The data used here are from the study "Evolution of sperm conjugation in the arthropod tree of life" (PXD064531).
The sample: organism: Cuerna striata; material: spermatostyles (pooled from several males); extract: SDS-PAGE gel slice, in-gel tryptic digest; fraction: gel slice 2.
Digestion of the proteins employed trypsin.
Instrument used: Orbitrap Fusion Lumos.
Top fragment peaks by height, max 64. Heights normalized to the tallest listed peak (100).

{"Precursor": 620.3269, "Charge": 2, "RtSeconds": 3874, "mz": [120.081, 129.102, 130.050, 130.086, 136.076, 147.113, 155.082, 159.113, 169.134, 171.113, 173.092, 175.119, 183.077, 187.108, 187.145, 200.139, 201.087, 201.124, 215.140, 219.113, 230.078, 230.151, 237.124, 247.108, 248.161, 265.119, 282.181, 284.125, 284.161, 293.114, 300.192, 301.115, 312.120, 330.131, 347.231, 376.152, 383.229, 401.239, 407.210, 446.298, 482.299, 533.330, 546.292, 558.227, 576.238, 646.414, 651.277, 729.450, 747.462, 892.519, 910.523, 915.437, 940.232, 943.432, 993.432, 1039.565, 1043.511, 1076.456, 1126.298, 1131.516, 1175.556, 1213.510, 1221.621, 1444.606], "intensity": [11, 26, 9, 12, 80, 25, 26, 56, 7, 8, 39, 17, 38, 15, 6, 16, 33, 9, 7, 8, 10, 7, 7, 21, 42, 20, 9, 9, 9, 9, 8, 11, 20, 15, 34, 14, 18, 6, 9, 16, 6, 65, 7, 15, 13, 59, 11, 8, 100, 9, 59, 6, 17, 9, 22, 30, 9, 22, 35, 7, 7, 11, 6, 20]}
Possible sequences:
#1 EAEYTLSVVTK [99%]
PTMs: none
Precursor error: -0.2 ppm
From protein: Cilia- and flagella-associated protein 43 (g.10408, A0A1B6FHM7)
Measured neutral mass: 1238.639 Da
Order not shown by the fragments: E1-A2
Identified fragments: 147.113 y1 +K, 248.161 y2 +T, 347.231 y3 +V, 446.298 y4 +V, 533.330 y5 +S, 646.414 y6 +L, 747.462 y7 +T, 910.523 y8 +Y, 1039.565 y9 +E, 201.087 b2 +EA, 330.131 b3 +E, 129.102 y1-H2O, 130.086 y1-NH3, 230.151 y2-H2O, 729.450 y7-H2O, 892.519 y8-H2O, 183.077 b2-H2O, 312.120 b3-H2O, 173.092 a2, 159.113 internal SV-CO, 187.108 internal SV, 187.145 internal TL-CO, 201.124 internal LS, 215.140 internal TL, 237.124 internal YT-CO, 247.108 internal YT-H2O, 265.119 internal YT, 282.181 internal LSV-H2O, 293.114 internal EY, 300.192 internal LSV, 401.239 internal TLSV, 136.076 Imm-Y